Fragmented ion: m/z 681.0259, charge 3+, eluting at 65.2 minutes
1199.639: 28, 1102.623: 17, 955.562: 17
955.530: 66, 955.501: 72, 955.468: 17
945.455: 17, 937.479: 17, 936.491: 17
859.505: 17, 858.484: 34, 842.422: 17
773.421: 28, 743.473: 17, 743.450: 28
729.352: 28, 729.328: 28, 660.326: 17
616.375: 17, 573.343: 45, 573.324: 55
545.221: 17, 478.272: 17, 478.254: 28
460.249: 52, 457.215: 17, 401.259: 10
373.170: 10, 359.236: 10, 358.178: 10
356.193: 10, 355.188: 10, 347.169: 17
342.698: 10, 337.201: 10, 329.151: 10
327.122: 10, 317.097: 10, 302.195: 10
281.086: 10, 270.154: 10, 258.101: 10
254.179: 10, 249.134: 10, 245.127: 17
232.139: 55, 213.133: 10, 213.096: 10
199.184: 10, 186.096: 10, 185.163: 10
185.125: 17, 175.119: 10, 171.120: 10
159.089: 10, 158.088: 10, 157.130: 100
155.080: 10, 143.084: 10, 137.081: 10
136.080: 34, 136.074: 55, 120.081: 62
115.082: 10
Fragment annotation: 175.119 -> y1; 232.139 -> y2; 347.169 -> y3; 460.249 -> y4; 573.343 -> y5; 743.450 -> y7; 858.484 -> y8; 955.530 -> y9; 478.272 -> y9++; 1102.623 -> y10; 1199.639 -> y11; 185.125 -> b2; 729.352 -> b8; 842.422 -> b9; 158.088 -> y1-NH3; 937.479 -> y9-H2O; 157.130 -> a2; 245.127 -> internal PF; 373.170 -> internal GSDL; 457.215 -> internal PFPD; 120.081 -> immonium F
Plausible peptides: {"AILDGGSDLPFPDGLLIN[Deamidated]GR": 0.99}
Modifications: deamidation on N18
Mass error: +1.5 ppm
Cleavages seen: 12 of 19
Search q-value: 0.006
Precursor neutral mass: 2040.056 Da
Residues whose order the peaks leave open: A1-I2, L3-D8, G14-L15

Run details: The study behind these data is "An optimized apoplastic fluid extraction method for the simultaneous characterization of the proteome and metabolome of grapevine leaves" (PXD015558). The sample analysed here came from Vitis vinifera. Sample details: material: leaf apoplastic fluid; extract: apoplastic proteins, methanol/ammonium acetate precipitated, in-gel trypsin digest. Proteins were cut into peptides with trypsin. The mass spectrometer was TripleTOF 6600.